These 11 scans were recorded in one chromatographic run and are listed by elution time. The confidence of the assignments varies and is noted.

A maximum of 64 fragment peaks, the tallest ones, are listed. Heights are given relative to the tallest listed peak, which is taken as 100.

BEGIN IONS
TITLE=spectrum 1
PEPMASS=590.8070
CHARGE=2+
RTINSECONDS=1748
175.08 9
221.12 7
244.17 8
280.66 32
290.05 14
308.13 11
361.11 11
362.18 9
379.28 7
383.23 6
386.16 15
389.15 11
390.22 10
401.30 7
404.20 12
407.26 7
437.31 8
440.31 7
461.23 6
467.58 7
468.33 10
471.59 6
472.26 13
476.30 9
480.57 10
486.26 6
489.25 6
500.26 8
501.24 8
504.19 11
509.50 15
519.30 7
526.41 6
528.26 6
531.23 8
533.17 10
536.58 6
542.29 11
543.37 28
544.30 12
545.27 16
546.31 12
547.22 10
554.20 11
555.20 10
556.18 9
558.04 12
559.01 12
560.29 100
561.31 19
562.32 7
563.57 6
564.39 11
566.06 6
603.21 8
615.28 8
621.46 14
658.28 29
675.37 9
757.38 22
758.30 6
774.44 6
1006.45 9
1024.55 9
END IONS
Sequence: YGSVVDAASRR
Probability correct: 99%
Fragment matches: 175.08 is y1; 221.12 is b2; 280.66 is y5(2+); 290.05 is b3-H2O; 308.13 is b3; 379.28 is a4; 389.15 is b4-H2O; 401.30 is y3-NH3; 407.26 is b4; 437.31 is y8(2+); 489.25 is y4; 509.50 is y10(2+); 542.29 is y5-H2O; 543.37 is y5-NH3; 544.30 is y5-NH3 13C; 560.29 is y5; 561.31 is y5 13C; 603.21 is b6-H2O; 621.46 is b6; 658.28 is y6-NH3; 675.37 is y6; 757.38 is y7-NH3; 758.30 is y7-NH3 13C; 774.44 is y7; 1006.45 is b10

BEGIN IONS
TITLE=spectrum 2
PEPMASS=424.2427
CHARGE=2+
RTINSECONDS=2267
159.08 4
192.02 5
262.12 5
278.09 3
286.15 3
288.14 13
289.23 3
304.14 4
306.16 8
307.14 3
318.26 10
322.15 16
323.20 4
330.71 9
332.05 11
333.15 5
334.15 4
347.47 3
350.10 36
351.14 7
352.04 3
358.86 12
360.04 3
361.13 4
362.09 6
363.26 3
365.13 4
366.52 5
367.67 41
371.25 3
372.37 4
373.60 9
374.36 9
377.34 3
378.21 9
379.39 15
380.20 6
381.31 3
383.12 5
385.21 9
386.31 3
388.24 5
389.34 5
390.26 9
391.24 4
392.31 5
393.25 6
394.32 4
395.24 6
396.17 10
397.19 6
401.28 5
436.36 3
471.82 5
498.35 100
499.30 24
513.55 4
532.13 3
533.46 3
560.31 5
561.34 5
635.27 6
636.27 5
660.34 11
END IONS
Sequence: (pyro)-QTHPIRI
Probability correct: 75%
Runners-up: other, probability 25%
Fragment matches: 288.14 is y2; 318.26 is y5(2+); 322.15 is a3; 332.05 is b3-H2O; 350.10 is b3; 351.14 is b3 13C; 358.86 is b6(2+); 401.28 is y3; 498.35 is y4; 499.30 is y4 13C; 560.31 is b5; 635.27 is y5

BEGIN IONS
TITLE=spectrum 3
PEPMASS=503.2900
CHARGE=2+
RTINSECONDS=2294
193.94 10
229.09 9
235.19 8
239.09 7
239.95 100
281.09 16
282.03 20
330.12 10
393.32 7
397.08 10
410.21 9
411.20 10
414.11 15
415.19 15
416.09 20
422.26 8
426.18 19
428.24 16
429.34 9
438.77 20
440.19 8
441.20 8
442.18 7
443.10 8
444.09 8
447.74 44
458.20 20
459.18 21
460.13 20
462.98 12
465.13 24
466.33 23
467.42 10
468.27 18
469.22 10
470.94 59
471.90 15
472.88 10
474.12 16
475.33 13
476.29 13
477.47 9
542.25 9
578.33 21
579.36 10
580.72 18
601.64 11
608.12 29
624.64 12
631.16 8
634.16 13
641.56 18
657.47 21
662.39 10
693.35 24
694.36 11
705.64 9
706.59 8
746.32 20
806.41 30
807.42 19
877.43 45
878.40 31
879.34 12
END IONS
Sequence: KAIDLFNGK
Probability correct: 75%
Runners-up: KAIDFLNGK, probability 10%; other, probability 15%
Fragment matches for the first candidate: 410.21 is b4-H2O; 411.20 is b4-NH3; 428.24 is b4; 465.13 is y4; 578.33 is y5; 579.36 is y5 13C; 693.35 is y6; 694.36 is y6 13C; 806.41 is y7; 807.42 is y7 13C; 877.43 is y8; 878.40 is y8 13C

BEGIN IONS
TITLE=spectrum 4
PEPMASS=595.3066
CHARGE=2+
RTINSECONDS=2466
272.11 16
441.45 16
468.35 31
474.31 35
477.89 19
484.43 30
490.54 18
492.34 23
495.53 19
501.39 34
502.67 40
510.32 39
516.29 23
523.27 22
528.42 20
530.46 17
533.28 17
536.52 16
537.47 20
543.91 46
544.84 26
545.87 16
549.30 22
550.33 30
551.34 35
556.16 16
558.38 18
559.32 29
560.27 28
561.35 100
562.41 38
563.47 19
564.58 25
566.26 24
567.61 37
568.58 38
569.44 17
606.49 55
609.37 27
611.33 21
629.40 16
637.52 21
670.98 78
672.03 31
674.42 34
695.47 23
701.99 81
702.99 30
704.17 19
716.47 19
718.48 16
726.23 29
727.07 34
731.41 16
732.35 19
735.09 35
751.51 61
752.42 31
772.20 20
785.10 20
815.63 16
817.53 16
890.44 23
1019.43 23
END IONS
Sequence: AVEDTISAEVR
Probability correct: 80%
Runners-up: other, probability 20%
Fragment matches: 272.11 is a3; 474.31 is y4; 510.32 is y9(2+); 516.29 is b5; 561.35 is y5; 562.41 is y5 13C; 611.33 is b6-H2O; 629.40 is b6; 674.42 is y6; 716.47 is b7; 890.44 is y8; 1019.43 is y9

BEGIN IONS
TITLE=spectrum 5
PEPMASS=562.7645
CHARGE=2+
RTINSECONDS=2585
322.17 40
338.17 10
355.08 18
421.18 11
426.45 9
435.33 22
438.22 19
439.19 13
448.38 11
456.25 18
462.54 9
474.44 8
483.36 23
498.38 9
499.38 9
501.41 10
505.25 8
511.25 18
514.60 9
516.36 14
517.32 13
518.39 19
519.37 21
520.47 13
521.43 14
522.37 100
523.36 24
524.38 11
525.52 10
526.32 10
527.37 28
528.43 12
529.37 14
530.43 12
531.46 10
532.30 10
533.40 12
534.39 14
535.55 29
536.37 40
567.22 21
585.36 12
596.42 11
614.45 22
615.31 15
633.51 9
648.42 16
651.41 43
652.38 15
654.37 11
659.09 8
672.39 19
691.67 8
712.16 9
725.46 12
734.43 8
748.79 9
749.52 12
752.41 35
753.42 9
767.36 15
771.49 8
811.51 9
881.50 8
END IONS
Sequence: ENETESLFR
Probability correct: 99%
Fragment matches: 322.17 is y2; 355.08 is b3-H2O; 435.33 is y3; 456.25 is b4-H2O; 522.37 is y4; 523.36 is y4 13C; 651.41 is y5; 652.38 is y5 13C; 734.43 is y6-H2O; 752.41 is y6; 753.42 is y6 13C; 881.50 is y7

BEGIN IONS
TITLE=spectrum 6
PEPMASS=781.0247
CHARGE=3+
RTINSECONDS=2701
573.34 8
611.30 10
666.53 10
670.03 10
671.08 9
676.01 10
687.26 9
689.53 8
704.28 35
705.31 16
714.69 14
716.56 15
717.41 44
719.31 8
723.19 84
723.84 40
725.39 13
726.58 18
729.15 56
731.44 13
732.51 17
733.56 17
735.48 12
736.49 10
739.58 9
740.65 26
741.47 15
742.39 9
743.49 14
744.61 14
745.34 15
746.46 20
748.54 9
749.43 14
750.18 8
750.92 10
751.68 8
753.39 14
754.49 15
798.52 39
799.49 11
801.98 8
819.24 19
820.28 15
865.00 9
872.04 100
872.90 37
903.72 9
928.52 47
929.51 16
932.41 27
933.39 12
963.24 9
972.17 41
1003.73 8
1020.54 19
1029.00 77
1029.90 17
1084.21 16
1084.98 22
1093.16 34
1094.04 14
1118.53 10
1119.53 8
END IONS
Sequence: GVQNSLFDSENMEDKNISGEK
Probability correct: 90%
Fragment matches: 717.41 is b13-H2O(2+); 726.58 is b13(2+); 729.15 is y19(3+); 746.46 is b7; 798.52 is y14(2+); 872.04 is y15(2+); 928.52 is y16(2+); 972.17 is y17(2+); 1029.00 is y18(2+); 1093.16 is y19(2+)

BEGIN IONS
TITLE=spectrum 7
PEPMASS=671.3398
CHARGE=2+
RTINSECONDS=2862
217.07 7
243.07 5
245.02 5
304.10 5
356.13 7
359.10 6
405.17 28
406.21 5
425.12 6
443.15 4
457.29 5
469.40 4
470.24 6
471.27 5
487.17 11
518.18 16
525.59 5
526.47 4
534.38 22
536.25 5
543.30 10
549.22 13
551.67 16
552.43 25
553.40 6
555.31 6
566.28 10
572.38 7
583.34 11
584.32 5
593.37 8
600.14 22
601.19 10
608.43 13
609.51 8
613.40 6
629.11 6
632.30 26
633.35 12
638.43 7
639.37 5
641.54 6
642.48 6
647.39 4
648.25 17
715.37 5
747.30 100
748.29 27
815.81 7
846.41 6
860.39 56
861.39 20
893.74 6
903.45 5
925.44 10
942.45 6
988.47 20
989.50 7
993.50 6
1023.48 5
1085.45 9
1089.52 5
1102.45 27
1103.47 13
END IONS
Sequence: no confident match

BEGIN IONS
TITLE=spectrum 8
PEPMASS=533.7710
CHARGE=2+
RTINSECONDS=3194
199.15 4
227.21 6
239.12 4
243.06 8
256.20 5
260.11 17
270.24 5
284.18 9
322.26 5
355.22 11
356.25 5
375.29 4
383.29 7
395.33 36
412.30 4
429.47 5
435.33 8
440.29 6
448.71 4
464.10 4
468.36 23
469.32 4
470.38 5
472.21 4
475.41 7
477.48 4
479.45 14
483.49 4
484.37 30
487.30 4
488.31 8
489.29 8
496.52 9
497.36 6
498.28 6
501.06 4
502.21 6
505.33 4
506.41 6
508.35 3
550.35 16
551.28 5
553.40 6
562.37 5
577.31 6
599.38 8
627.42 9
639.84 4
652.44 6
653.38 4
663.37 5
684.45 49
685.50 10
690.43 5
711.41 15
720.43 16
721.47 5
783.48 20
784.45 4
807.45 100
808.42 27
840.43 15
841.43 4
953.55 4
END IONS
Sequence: VC(cam)SGLDLFR
Probability correct: 99%
Fragment matches: 243.06 is b2-NH3; 260.11 is b2; 322.26 is y2; 395.33 is y7-H2O(2+); 435.33 is y3; 484.37 is y8(2+); 550.35 is y4; 551.28 is y4 13C; 663.37 is y5; 720.43 is y6; 721.47 is y6 13C; 807.45 is y7; 808.42 is y7 13C

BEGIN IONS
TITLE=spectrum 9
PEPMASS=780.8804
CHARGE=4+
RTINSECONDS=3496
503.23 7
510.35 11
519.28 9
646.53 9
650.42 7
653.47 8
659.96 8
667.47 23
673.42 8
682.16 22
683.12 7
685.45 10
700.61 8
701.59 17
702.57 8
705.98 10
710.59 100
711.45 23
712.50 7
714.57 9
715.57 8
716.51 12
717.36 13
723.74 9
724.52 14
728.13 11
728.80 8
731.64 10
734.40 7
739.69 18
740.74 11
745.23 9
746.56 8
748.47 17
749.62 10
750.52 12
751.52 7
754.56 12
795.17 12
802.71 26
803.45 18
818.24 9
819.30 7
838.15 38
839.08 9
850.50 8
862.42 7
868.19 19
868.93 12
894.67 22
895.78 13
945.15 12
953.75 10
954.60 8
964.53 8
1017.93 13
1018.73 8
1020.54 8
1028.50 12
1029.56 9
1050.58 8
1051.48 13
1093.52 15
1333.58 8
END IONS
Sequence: NM(ox)GTVPDMNEEVIAALGAPTFGRDEDVKK
Probability correct: 45%
Runners-up: NMGTVPDM(ox)NEEVIAALGAPTFGRDEDVKK, probability 45%
Fragment matches for the first candidate: 519.28 is b5; 646.53 is y11(2+); 710.59 is y13(2+); 750.52 is b14-H2O(2+); 795.17 is b15(2+); 802.71 is y15(2+); 838.15 is y16(2+); 862.42 is b8; 894.67 is y17(2+); 1093.52 is y9; 1333.58 is b12

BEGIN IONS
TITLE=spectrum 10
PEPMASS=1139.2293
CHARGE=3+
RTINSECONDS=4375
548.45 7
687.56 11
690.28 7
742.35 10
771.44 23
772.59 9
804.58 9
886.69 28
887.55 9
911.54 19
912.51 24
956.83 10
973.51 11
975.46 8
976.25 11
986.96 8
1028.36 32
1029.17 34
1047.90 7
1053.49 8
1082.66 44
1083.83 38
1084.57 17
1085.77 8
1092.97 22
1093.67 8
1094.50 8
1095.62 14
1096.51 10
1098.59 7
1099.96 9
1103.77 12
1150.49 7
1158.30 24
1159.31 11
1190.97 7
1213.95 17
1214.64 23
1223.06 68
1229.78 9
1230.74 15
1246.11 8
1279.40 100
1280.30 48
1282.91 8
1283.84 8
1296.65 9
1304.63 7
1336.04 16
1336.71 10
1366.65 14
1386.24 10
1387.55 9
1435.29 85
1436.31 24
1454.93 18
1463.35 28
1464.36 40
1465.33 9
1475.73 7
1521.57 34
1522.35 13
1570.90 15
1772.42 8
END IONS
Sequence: YLVDGPTLLEMEPADFEEHFPVDNAIQVVK
Probability correct: 90%
Fragment matches: 548.45 is b5; 771.44 is y7; 772.59 is y7 13C; 886.69 is y15(2+) or y8; 1028.36 is y18(2+); 1082.66 is y10; 1083.83 is y10 13C; 1092.97 is y19(2+); 1094.50 is b19(2+); 1158.30 is y20(2+); 1214.64 is b11-H2O; 1223.06 is y21(2+); 1229.78 is y11; 1279.40 is y22(2+); 1336.04 is y23(2+); 1366.65 is y12; 1386.24 is y24(2+); 1463.35 is y26(2+) or b26-H2O(2+)

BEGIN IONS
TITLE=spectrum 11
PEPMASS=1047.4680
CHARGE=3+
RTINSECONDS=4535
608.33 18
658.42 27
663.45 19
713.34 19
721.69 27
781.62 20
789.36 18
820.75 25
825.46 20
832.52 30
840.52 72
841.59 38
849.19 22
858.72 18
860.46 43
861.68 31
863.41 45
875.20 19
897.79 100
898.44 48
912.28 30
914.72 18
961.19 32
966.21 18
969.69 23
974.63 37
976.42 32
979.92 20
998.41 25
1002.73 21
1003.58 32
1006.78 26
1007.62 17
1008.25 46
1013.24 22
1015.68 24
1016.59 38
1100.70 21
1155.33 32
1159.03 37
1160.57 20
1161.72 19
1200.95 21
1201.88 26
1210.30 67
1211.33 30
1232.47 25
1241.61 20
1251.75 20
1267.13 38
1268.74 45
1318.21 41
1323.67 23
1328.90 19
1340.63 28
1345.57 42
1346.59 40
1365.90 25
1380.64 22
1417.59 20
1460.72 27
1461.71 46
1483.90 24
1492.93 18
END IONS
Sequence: unassigned

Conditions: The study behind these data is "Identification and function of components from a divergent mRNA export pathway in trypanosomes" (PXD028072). Organism: Trypanosoma cruzi Dm28c. The study looks for protein interactors of the mRNA export factors TcSub2 and TceIF4AIII in Trypanosoma cruzi, to find new parts of the trypanosome mRNA maturation and export machinery. Each bait purification is paired with a wild-type control purification. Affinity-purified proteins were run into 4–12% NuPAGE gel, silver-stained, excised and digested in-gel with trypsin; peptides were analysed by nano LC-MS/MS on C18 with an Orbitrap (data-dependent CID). Recorded for this sample: strain: Dm28c; genotype: wild type. The proteins were cleaved with trypsin. The data come from LTQ Orbitrap XL ETD. Fragments were measured at unit resolution, so match them within 0.5 m/z.